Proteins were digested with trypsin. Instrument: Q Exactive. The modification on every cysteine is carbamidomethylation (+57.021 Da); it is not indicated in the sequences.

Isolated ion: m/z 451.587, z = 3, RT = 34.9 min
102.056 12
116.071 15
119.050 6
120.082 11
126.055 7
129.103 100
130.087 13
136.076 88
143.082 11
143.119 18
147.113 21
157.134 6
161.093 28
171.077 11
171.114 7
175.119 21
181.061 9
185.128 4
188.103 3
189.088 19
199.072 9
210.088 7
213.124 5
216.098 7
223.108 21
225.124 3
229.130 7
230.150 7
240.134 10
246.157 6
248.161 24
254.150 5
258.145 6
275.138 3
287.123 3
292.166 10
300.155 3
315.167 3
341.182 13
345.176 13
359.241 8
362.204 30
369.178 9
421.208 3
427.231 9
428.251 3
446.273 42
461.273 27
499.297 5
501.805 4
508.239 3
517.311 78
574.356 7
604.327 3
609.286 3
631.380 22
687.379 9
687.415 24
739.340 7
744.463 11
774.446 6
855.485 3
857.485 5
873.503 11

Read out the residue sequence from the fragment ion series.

The precursor ion at m/z 451.587 carries charge 3+, so its neutral mass is 1351.739 Da.

y series, C-terminal end first, starting from the mass of water plus a proton (19.018):
y1 147.113: +128.095 = K
y2 248.161: +101.048 = T
y3 362.204: +114.043 = N
y4 461.273: +99.069 = V
y5 574.356: +113.083 = L/I
y6 631.380: +57.024 = G
y7 744.463: +113.083 = L/I
y8 873.503: +129.040 = E
MH+ minus the last y ion: 479.24 = a gap (residues unknown)

b ladder as read from the N-terminus, with a proton (1.007) as the base:
b2 189.088: +188.081 = a gap (could be G + M, or S + T, in either order)
b? 609.286: +420.198 = a gap (residues unknown)

The complement of y 873.503 lies 291.16 from b 189.088: a gap (could be K + Y, in either order)

Sequence with mass gaps: [188.081 Da][291.16 Da]ELGLVNTK. Read L as L or I.

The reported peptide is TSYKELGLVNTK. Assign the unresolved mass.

188.081 = TS (calculated 188.080)
291.16 = YK (calculated 291.158)
Total: 1351.735 Da calculated, 1351.739 Da from the precursor.

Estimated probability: 99%
Assigned peaks:
129.103: y1-H2O
136.076: imm. Y
362.204: y3
161.093: a2
461.273: y4
248.161: y2
631.380: y6
147.113: y1
189.088: b2
116.071: y2-NH3++
130.087: y1-NH3
345.176: y3-NH3
102.056: imm. E
744.463: y7
873.503: y8
171.077: b2-H2O
230.150: y2-H2O
574.356: y5
508.239: internal-SYKE
609.286: b5
428.251: y8-H2O++
421.208: internal-YKE
855.485: y8-H2O
300.155: internal-ELG
315.167: internal-VNT
Probable co-eluting peptide: ESGLASLAR, charge 2, m/z 452.25; its peaks: y1 175.119, y2 246.157, y3 359.241, y4 446.273, y5 517.311, y7 687.415, y8 774.446